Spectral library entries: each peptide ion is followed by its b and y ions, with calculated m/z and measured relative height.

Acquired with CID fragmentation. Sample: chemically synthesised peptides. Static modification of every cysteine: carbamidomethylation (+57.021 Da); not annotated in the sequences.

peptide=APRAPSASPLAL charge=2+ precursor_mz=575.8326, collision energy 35
<peaks>
169.097; 1 <b2>
203.139; 1 <y2>
316.223; 1 <y3>
325.198; 1 <b3>
326.182; 1 <b7++>
396.235; 2 <b4>
413.276; 17 <y4>
418.225; 7 <b9++>
474.767; 37 <b10++>
493.288; 1 <b5>
500.308; 4 <y5>
510.285; 100 <b11++>
540.314; 1 <y11++>
571.345; 1 <y6>
580.320; 1 <b6>
651.357; 5 <b7>
658.377; 1 <y7>
738.389; 23 <b8>
755.430; 1 <y8>
826.467; 1 <y9>
835.442; 1 <b9>
948.526; 6 <b10>
982.568; 1 <y10>
1019.563; 1 <b11>
1079.621; 1 <y11>
</peaks>

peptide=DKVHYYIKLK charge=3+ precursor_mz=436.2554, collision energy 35
<peaks>
147.113; 34 <y1>
172.102; 3 <b3++>
240.632; 10 <b4++>
244.129; 16 <b2>
251.192; 8 <y4++>
260.197; 12 <y2>
322.164; 32 <b5++>
343.198; 8 <b3>
388.292; 41 <y3>
403.695; 67 <b6++>
414.255; 100 <y6++>
460.237; 12 <b7++>
480.257; 52 <b4>
482.784; 21 <y7++>
501.376; 31 <y4>
524.285; 25 <b8++>
532.319; 48 <y8++>
580.827; 39 <b9++>
596.366; 13 <y9++>
643.320; 27 <b5>
664.439; 16 <y5>
806.383; 1 <b6>
827.503; 9 <y6>
919.467; 3 <b7>
</peaks>

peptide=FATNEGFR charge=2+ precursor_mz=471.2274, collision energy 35
<peaks>
175.119; 7 <y1>
219.113; 33 <b2>
320.160; 10 <b3>
322.187; 6 <y2>
362.175; 17 <y6++>
379.209; 37 <y3>
397.693; 3 <y7++>
434.203; 4 <b4>
508.251; 12 <y4>
563.246; 10 <b5>
620.267; 2 <b6>
622.294; 22 <y5>
723.342; 100 <y6>
767.336; 2 <b7>
794.379; 9 <y7>
</peaks>

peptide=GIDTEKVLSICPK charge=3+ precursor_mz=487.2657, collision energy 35
<peaks>
147.113; 1 <y1>
171.113; 8 <b2>
244.166; 1 <y2>
259.144; 1 <y4++>
286.140; 3 <b3>
302.660; 4 <y5++>
322.666; 1 <b6++>
359.202; 18 <y6++>
372.200; 4 <b7++>
387.187; 1 <b4>
404.196; 4 <y3>
408.736; 1 <y7++>
428.742; 18 <b8++>
472.258; 8 <b9++>
472.784; 8 <y8++>
516.230; 2 <b5>
517.280; 7 <y4>
528.800; 2 <b10++>
537.305; 3 <y9++>
587.829; 12 <y10++>
604.312; 29 <y5>
608.816; 1 <b11++>
644.325; 2 <b6>
645.342; 100 <y11++>
657.342; 2 <b12++>
701.884; 1 <y12++>
717.396; 6 <y6>
743.393; 16 <b7>
816.465; 1 <y7>
856.477; 2 <b8>
943.509; 1 <b9>
944.560; 1 <y8>
1056.594; 1 <b10>
</peaks>

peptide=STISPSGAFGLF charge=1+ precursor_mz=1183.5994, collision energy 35
<peaks>
336.192; 1 <y3>
389.203; 1 <b4>
483.260; 3 <y4>
486.256; 1 <b5>
554.297; 1 <y5>
573.288; 1 <b6>
611.319; 3 <y6>
630.309; 27 <b7>
698.351; 3 <y7>
701.346; 10 <b8>
795.404; 100 <y8>
848.415; 16 <b9>
882.436; 72 <y9>
905.436; 11 <b10>
995.520; 7 <y10>
1018.520; 57 <b11>
1096.567; 1 <y11>
</peaks>

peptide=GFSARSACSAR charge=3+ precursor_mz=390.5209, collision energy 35
<peaks>
123.582; 1 <y2++>
167.098; 1 <y3++>
175.119; 5 <y1>
205.097; 19 <b2>
246.156; 1 <y2>
247.113; 3 <y4++>
260.137; 1 <b5++>
282.632; 1 <y5++>
292.129; 3 <b3>
326.148; 2 <y6++>
333.188; 7 <y3>
339.172; 4 <b7++>
363.166; 2 <b4>
404.198; 4 <y7++>
419.187; 2 <b8++>
439.717; 10 <y8++>
462.703; 1 <b9++>
483.233; 100 <y9++>
493.219; 9 <y4>
498.222; 1 <b10++>
519.267; 1 <b5>
556.767; 1 <y10++>
564.256; 1 <y5>
606.299; 1 <b6>
651.288; 1 <y6>
677.337; 1 <b7>
807.389; 1 <y7>
</peaks>

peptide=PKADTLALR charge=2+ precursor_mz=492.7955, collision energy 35
<peaks>
175.119; 4 <y1>
226.155; 22 <b2>
257.137; 1 <b5++>
287.190; 1 <y5++>
288.203; 2 <y2>
297.192; 6 <b3>
349.198; 1 <b7++>
359.240; 4 <y3>
405.740; 1 <b8++>
412.219; 17 <b4>
444.269; 40 <y8++>
472.324; 5 <y4>
513.267; 2 <b5>
573.372; 28 <y5>
626.351; 3 <b6>
688.399; 20 <y6>
697.388; 2 <b7>
759.436; 100 <y7>
810.472; 5 <b8>
887.531; 4 <y8>
</peaks>

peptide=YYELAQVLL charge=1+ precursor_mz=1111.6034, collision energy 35
<peaks>
327.134; 1 <b2>
456.177; 2 <b3>
472.313; 3 <y4>
543.350; 1 <y5>
569.261; 6 <b4>
640.298; 6 <b5>
656.434; 1 <y6>
768.356; 11 <b6>
785.477; 2 <y7>
867.425; 100 <b7>
980.509; 98 <b8>
</peaks>

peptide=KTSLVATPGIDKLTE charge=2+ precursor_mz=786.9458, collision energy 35
<peaks>
230.150; 1 <b2>
249.108; 3 <y2>
317.182; 1 <b3>
351.213; 1 <b7++>
362.192; 2 <y3>
388.213; 1 <y7++>
428.250; 1 <b9++>
430.266; 5 <b4>
487.264; 1 <y9++>
490.287; 13 <y4>
529.334; 21 <b5>
542.306; 1 <b11++>
572.316; 4 <y11++>
600.372; 23 <b6>
605.314; 12 <y5>
606.353; 12 <b12++>
662.895; 56 <b13++>
672.374; 2 <y13++>
701.419; 65 <b7>
713.419; 75 <b14++>
718.398; 2 <y6>
722.898; 10 <y14++>
775.420; 4 <y7>
798.472; 2 <b8>
855.493; 5 <b9>
872.472; 100 <y8>
968.578; 18 <b10>
973.520; 35 <y9>
1044.557; 42 <y10>
1083.604; 21 <b11>
1143.626; 16 <y11>
1211.699; 12 <b12>
1256.710; 4 <y12>
1324.783; 6 <b13>
1343.742; 10 <y13>
1425.831; 1 <b14>
1444.789; 11 <y14>
</peaks>

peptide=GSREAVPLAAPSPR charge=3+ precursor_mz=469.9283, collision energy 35
<peaks>
136.589; 1 <y2++>
145.061; 1 <b2>
151.085; 1 <b3++>
175.119; 1 <y1>
180.106; 1 <y3++>
215.606; 1 <b4++>
228.632; 20 <y4++>
251.124; 1 <b5++>
264.150; 8 <y5++>
272.172; 2 <y2>
299.669; 5 <y6++>
300.659; 2 <b6++>
301.162; 2 <b3>
349.185; 5 <b7++>
356.211; 2 <y7++>
359.204; 3 <y3>
404.737; 47 <y8++>
405.727; 25 <b8++>
430.204; 1 <b4>
441.246; 38 <b9++>
454.272; 3 <y9++>
456.257; 100 <y4>
476.764; 40 <b10++>
489.790; 1 <y10++>
501.242; 1 <b5>
525.291; 2 <b11++>
527.294; 19 <y5>
554.311; 2 <y11++>
568.807; 1 <b12++>
598.331; 19 <y6>
600.310; 24 <b6>
632.362; 1 <y12++>
675.878; 1 <y13++>
697.363; 1 <b7>
711.415; 2 <y7>
808.468; 1 <y8>
810.447; 7 <b8>
881.484; 4 <b9>
952.521; 5 <b10>
1136.606; 1 <b12>
</peaks>

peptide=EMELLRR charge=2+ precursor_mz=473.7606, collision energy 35
<peaks>
175.119; 21 <y1>
261.090; 3 <b2>
279.198; 32 <y4++>
331.220; 3 <y2>
343.719; 7 <y5++>
386.705; 1 <b6++>
390.133; 4 <b3>
409.239; 100 <y6++>
444.304; 8 <y3>
503.217; 1 <b4>
557.388; 5 <y4>
616.301; 1 <b5>
686.431; 3 <y5>
772.402; 29 <b6>
817.471; 2 <y6>
</peaks>

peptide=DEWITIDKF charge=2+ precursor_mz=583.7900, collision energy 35
<peaks>
166.086; 6 <y1>
245.077; 27 <b2>
294.181; 11 <y2>
312.174; 1 <y5++>
368.716; 1 <y6++>
409.208; 27 <y3>
431.156; 61 <b3>
461.755; 21 <y7++>
501.251; 30 <b8++>
522.292; 26 <y4>
526.277; 4 <y8++>
544.240; 61 <b4>
623.340; 100 <y5>
645.288; 20 <b5>
736.424; 57 <y6>
758.372; 31 <b6>
873.399; 24 <b7>
922.503; 63 <y7>
1001.494; 67 <b8>
1051.546; 1 <y8>
</peaks>

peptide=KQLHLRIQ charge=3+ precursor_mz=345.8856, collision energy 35
<peaks>
129.084; 12 <b2++>
147.076; 17 <y1>
254.156; 18 <b4++>
257.161; 1 <b2>
260.160; 10 <y2>
265.176; 18 <y4++>
310.698; 8 <b5++>
333.706; 26 <y5++>
370.245; 4 <b3>
388.748; 10 <b6++>
390.248; 20 <y6++>
416.262; 26 <y3>
445.290; 100 <b7++>
454.277; 56 <y7++>
507.304; 5 <b4>
529.346; 54 <y4>
620.388; 1 <b5>
666.405; 2 <y5>
779.489; 1 <y6>
</peaks>